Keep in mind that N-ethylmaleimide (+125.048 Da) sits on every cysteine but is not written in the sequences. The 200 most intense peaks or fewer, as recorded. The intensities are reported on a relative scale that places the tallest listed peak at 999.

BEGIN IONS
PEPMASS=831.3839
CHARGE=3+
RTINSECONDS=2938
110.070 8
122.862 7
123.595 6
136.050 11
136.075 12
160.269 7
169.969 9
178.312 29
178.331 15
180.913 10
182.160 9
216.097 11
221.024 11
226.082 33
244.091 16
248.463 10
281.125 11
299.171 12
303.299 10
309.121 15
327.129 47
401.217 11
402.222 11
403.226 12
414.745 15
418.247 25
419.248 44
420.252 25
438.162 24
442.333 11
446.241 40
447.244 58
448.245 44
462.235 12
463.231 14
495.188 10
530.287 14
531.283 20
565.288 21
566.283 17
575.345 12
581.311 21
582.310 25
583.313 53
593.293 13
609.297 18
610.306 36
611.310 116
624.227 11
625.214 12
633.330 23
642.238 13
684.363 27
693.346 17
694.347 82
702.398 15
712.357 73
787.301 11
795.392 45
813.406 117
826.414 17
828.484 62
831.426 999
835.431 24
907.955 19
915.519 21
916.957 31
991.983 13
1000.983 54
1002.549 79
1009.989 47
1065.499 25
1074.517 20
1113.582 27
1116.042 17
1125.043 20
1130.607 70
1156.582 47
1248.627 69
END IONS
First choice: ENTEGEYSGLEH[+15.9949]QSSPGVVESLK [0.35]
Peaks accounted for: immonium H (110.070) | immonium Y (136.075) | a2 (216.097) | b2-18 (226.082) | b2 (244.091) | b3-18 (327.129) | y8(2+) (414.745) | y5 (575.345) | y12-18(2+) (633.330) | b6-18 (642.238) | y16-18(2+) (826.414) | y8 (828.484) | y16(2+) (835.431) | y17-18(2+) (907.955) | y9 (915.519) | y17(2+) (916.957) | y19-18(2+) (1000.983) | y10 (1002.549) | y19(2+) (1009.989) | y20-18(2+) (1065.499) | y20(2+) (1074.517) | y11-17 (1113.582) | y21-18(2+) (1116.042) | y21(2+) (1125.043) | y11 (1130.607)

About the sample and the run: Species listed for the study: Yarrowia lipolytica and Rhodotorula toruloides. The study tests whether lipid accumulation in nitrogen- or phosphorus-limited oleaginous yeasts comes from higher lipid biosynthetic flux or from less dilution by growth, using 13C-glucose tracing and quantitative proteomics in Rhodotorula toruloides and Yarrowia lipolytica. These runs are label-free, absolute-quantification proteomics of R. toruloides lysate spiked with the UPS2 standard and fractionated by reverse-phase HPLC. Proteins were proteolysed with trypsin. The experiment used HCD for fragmentation.